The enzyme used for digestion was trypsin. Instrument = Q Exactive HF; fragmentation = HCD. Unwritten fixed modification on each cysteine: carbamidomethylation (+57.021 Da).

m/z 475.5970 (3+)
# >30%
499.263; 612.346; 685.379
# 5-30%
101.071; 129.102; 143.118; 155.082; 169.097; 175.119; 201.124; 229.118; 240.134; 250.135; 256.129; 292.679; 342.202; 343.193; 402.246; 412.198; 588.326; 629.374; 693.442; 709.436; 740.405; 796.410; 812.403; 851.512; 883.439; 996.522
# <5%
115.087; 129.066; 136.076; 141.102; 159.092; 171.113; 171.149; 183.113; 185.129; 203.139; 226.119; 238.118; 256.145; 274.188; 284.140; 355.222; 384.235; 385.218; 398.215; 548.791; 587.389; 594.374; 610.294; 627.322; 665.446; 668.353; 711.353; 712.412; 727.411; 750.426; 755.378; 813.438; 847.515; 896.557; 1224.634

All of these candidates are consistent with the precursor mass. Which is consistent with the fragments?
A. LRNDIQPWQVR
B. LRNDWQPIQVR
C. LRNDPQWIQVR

A, that is, LRNDIQPWQVR.

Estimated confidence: 0.99
Annotated peaks:
m/z 101.071: imm(Q)
m/z 159.092: imm(W)
m/z 175.119: y1
m/z 201.124: int DI-CO
m/z 226.119: int QP
m/z 229.118: int DI
m/z 250.135: b4^2
m/z 256.145: int PW-CO
m/z 274.188: y2
m/z 284.140: int PW
m/z 343.193: y5^2
m/z 384.235: b3
m/z 385.218: y3-NH3
m/z 402.246: y3
m/z 412.198: int QPW
m/z 499.263: b4
m/z 588.326: y4
m/z 612.346: b5
m/z 668.353: y5-NH3
m/z 685.379: y5
m/z 712.412: a6
m/z 740.405: b6
m/z 796.410: y6-NH3
m/z 813.438: y6